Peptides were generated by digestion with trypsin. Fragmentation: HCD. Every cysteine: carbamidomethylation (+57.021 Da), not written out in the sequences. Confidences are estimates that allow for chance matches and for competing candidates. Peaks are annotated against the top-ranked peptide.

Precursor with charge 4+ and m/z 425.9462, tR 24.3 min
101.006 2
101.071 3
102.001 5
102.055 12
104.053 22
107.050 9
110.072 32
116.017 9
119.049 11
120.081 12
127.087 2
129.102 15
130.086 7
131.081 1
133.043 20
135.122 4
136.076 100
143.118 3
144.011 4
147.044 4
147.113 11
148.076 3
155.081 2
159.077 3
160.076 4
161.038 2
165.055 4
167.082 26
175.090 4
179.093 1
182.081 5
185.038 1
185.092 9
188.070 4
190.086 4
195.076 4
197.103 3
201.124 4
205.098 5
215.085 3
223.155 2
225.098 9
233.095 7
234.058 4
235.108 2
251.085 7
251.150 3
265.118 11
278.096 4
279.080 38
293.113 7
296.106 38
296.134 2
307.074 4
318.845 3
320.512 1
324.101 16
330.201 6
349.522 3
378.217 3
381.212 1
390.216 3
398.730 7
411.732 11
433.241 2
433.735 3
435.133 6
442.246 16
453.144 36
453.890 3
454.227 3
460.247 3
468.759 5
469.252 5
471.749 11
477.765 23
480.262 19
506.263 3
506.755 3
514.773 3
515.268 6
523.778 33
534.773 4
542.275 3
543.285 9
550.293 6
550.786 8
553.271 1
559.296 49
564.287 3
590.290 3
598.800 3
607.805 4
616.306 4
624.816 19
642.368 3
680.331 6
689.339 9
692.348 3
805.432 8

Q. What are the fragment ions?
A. {"182.081": "y1 +Y", "553.271": "y4 +RSQ", "411.732": "y6²⁺ +LR", "480.262": "y7²⁺ +H", "320.512": "y7³⁺", "523.778": "y8²⁺ +S", "349.522": "y8³⁺", "559.296": "y9²⁺ +A", "624.816": "y10²⁺ +M", "689.339": "y11²⁺ +E", "324.101": "b2 +CY", "453.144": "b3 +E", "293.113": "y2-NH3", "692.348": "y5-NH3", "805.432": "y6-NH3", "471.749": "y7-NH3²⁺", "514.773": "y8-H2O²⁺", "515.268": "y8-NH3²⁺", "550.293": "y9-H2O²⁺", "550.786": "y9-NH3²⁺", "616.306": "y10-NH3²⁺", "680.331": "y11-H2O²⁺", "435.133": "b3-H2O", "133.043": "a1", "296.106": "a2", "131.081": "internal-AS-CO", "159.077": "internal-AS", "197.103": "internal-SH-CO", "223.155": "internal-HL-CO", "225.098": "internal-SH", "251.150": "internal-HL", "296.134": "internal-ASH", "101.071": "Q immonium", "102.055": "E immonium", "104.053": "M immonium", "110.072": "H immonium", "136.076": "Y immonium"}

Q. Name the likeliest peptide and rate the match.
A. CYEMASHLRRSQY [almost certain, 99%]